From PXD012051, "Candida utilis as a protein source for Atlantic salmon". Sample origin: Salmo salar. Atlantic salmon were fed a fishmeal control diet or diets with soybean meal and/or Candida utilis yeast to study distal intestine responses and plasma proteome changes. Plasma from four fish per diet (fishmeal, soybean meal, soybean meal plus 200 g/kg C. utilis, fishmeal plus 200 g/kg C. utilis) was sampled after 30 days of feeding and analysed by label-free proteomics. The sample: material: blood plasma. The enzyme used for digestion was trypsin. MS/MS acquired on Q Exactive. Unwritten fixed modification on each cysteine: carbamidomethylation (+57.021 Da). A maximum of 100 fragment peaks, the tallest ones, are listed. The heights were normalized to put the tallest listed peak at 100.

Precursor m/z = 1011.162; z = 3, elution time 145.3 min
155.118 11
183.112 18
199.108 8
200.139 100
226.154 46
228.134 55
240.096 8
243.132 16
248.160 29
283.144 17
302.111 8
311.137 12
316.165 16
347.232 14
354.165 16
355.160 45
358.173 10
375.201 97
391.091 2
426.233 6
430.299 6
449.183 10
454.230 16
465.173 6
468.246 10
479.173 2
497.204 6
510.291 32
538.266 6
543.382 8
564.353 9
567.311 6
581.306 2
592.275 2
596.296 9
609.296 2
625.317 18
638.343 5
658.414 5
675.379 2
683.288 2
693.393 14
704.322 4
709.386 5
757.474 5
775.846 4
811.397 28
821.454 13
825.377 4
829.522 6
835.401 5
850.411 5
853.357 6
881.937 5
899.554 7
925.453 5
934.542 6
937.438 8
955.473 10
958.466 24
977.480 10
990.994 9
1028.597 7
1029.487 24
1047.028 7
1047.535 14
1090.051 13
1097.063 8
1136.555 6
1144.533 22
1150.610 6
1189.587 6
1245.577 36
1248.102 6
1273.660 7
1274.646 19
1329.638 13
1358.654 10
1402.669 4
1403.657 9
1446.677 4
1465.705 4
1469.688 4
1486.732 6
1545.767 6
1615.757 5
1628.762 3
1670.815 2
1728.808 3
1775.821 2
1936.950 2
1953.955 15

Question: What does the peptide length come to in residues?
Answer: Number of residues: 25.

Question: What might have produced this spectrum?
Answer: NLFYADEPKPQLEQLTDAFWDYVTK
Estimated confidence: firm
Other candidates: none found

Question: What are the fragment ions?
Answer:
* 248.160 = y2
* 347.232 = y3
* 510.291 = y4
* 625.317 = y5
* 811.397 = y6
* 958.466 = y7
* 1029.487 = y8
* 1144.533 = y9
* 1245.577 = y10
* 1358.654 = y11
* 1486.732 = y12
* 1615.757 = y13
* 1953.955 = y16
* 977.480 = y16++
* 1090.051 = y18++
* 1402.669 = y23++
* 228.134 = b2
* 375.201 = b3
* 538.266 = b4
* 609.296 = b5
* 1545.767 = b13
* 1469.688 = y12-NH3
* 1936.950 = y16-NH3
* 358.173 = b3-NH3
* 592.275 = b5-NH3
* 200.139 = a2
* 581.306 = a5
* 226.154 = PK internal
* 243.132 = LE internal
* 283.144 = FY-CO internal
* 302.111 = WD internal
* 311.137 = FY internal
* 449.183 = FWD internal
* 465.173 = WDY internal
* 468.246 = PQLE internal
* 479.173 = YADE internal
* 497.204 = FYAD internal
* 564.353 = PKPQL internal
* 693.393 = PKPQLE internal
* 709.386 = PQLEQL internal

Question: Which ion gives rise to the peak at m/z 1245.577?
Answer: Identity of m/z 1245.577: y10 - the last 10 residues (TDAFWDYVTK), charge 1+.

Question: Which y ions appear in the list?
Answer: y2, y3, y4, y5, y6, y7, y8, y9, y10, y11, y12, y13, y16, y18 and y23.

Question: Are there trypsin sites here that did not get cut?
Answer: None were missed.